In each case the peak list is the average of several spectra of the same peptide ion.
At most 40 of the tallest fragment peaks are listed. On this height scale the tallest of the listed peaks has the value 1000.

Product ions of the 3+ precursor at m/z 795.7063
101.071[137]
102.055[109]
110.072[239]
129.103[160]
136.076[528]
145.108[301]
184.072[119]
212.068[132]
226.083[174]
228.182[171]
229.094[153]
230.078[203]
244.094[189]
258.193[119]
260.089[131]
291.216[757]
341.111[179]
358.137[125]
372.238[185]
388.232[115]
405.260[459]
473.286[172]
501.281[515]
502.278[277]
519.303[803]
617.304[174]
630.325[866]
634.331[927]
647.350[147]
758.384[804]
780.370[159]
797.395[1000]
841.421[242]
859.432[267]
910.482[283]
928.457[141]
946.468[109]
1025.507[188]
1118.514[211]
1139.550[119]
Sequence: (itraq4)-LNEEQTSGDQNDLYDNNK(itraq4) [high]
Modifications: an iTRAQ 4-plex tag on the N-terminus and an iTRAQ 4-plex tag on K18
Molecular formula: C92[13C]6H153N27[15N]2O40
Order taken from the database: G8-D9
What each peak is:
797.40: y5+
634.33: y4+
630.33: b4+
758.38: b5+
519.30: y3+
291.22: y1+
136.08: imm(Y)
501.28: b3+
405.26: y2+
145.11: cleaved tag
910.48: y6+
502.28: y3-NH3+
859.43: b6+
841.42: b6-H2O+
1118.51: b9+
230.08: int ND
244.09: int NE
1025.51: y7+
372.24: b2+
617.30: y4-NH3+
226.08: int NE-H2O
473.29: a3+
780.37: y5-NH3+
229.09: int NN
928.46: b7-H2O+
101.07: imm(Q)
260.09: int SGD
358.14: int DQN
1139.55: y8+
258.19: b1+
388.23: y2-NH3+
946.47: b7+
102.06: imm(E)

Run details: Organism(s): Plasmodium falciparum. For these spectra the fragmentation method was HCD.